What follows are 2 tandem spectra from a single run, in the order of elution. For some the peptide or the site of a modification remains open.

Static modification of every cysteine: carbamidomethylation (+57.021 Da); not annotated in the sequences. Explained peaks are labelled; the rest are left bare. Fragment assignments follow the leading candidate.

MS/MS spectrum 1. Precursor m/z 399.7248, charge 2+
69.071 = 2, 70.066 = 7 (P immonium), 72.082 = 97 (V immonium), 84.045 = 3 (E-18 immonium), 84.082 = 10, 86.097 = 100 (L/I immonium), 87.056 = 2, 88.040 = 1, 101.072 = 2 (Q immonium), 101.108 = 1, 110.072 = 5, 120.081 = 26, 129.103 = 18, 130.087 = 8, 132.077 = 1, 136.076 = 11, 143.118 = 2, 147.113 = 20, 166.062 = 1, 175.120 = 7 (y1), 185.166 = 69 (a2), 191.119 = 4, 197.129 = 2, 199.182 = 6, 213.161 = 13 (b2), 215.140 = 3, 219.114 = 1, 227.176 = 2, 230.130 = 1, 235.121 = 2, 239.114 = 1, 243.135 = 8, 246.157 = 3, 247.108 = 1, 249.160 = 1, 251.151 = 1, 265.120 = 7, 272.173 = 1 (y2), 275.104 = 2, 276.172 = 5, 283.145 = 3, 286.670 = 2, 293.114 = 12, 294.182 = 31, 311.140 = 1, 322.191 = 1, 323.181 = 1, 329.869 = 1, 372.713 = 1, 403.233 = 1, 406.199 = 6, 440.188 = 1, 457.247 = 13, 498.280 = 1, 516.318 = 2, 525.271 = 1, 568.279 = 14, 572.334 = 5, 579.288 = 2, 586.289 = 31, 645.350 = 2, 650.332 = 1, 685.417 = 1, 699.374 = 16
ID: LVEQGPR
ID confidence: less likely, 25%
Other candidates: anything else (more likely than not, 75%)
Neutral mass: 797.435 Da

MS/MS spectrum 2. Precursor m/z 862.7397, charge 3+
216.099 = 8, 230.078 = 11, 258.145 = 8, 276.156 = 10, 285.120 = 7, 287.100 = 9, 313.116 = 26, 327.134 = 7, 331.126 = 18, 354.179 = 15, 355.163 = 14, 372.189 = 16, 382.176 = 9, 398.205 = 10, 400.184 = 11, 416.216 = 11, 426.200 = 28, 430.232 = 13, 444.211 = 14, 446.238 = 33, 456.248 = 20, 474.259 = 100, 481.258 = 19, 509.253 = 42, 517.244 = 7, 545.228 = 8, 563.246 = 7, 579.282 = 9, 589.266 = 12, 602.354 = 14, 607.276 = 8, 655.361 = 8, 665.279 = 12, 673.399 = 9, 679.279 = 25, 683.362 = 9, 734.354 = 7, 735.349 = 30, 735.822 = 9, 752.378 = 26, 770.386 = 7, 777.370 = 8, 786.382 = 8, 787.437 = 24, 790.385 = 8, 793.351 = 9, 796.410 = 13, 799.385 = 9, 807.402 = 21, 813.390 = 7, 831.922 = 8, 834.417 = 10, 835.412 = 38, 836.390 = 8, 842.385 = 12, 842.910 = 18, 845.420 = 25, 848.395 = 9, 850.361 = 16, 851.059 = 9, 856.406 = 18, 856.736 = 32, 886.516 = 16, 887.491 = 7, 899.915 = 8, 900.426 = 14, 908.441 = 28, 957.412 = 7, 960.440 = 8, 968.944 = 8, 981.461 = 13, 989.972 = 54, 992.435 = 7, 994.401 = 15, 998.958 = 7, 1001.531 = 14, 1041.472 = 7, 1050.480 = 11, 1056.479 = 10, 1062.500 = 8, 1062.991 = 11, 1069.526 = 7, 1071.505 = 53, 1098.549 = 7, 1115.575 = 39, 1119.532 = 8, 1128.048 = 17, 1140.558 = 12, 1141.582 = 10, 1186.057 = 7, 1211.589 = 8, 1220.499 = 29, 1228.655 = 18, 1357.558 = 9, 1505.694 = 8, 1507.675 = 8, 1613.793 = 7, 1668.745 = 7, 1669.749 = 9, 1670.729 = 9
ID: unassigned
Neutral mass: 2585.197 Da

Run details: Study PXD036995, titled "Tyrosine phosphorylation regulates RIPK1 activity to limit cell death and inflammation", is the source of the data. The sample was taken from Homo sapiens. The study asks how tyrosine phosphorylation of RIPK1 regulates TNF-induced cell death and inflammation. For the proteomics part, Flag-tagged human RIPK1 was overexpressed in HEK293T cells and immunoprecipitated to identify associated proteins, including candidate kinases, by LC-MS/MS of excised gel bands. The protease here was trypsin. Spectra from Orbitrap Fusion, fragmentation method HCD.